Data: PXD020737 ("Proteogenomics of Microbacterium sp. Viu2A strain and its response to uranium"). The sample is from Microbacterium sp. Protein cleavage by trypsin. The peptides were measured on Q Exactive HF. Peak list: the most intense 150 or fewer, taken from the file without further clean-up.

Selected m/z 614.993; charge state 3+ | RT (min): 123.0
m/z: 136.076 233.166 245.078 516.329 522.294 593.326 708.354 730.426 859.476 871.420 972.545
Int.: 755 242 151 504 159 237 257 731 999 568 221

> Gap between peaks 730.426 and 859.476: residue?
gap=129.050; residue=glutamate (E); residue mass=129.043

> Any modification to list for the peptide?
None.

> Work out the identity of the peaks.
[(859.476, "b(7)"), (136.076, "imm Y"), (730.426, "b(6)"), (871.420, "y(7)"), (516.329, "b(4)"), (708.354, "y(6)"), (593.326, "y(5)"), (972.545, "b(8)"), (522.294, "y(4)"), (245.078, "int(DE)")]

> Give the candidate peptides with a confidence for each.
RFIVVDELYDAFVEK - 99%

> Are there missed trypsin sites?
1 left uncut: after R1.